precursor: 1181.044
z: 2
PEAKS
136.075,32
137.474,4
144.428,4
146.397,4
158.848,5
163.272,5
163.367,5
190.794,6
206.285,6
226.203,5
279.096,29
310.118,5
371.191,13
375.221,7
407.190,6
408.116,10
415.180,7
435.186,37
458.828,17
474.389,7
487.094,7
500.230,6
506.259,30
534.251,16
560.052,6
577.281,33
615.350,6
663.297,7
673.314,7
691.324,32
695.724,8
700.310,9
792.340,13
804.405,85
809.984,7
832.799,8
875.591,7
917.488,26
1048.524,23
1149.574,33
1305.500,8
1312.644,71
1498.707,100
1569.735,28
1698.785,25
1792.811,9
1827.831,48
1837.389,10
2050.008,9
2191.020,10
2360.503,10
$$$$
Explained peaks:
- Y immonium, 136.08
- b2, 279.10
- int(DVGV), 371.19
- y3, 375.22
- a4, 407.19
- int(GVEE), 415.18
- b4, 435.19
- a5, 506.26
- b5, 534.25
- y5, 577.28
- b6, 663.30
- y6-18, 673.31
- y6, 691.32
- b7, 792.34
- y7, 804.41
- y8, 917.49
- y9, 1048.52
- y10, 1149.57
- y11, 1312.64
- y13, 1498.71
- y14, 1569.74
- y15, 1698.79
- y16, 1827.83
Candidate: YDVGVEEAGEYTMILNSDEVK
Certainty: 99%
Elemental formula: C102H157N23O39S; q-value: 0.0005; Stretches of unproven order: Y1-D2, V3-G4, G9-E10, S17-D18, E19-K21

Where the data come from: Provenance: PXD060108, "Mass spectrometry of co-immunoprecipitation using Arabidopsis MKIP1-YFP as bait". The specimen is from Arabidopsis thaliana. Conditions of this sample: strain: Col-0; extract: anti-YFP co-immunoprecipitate. Digestion was done with trypsin. Instrument of acquisition: Q Exactive. Charge deconvolution was applied to those fragments whose charge was readable.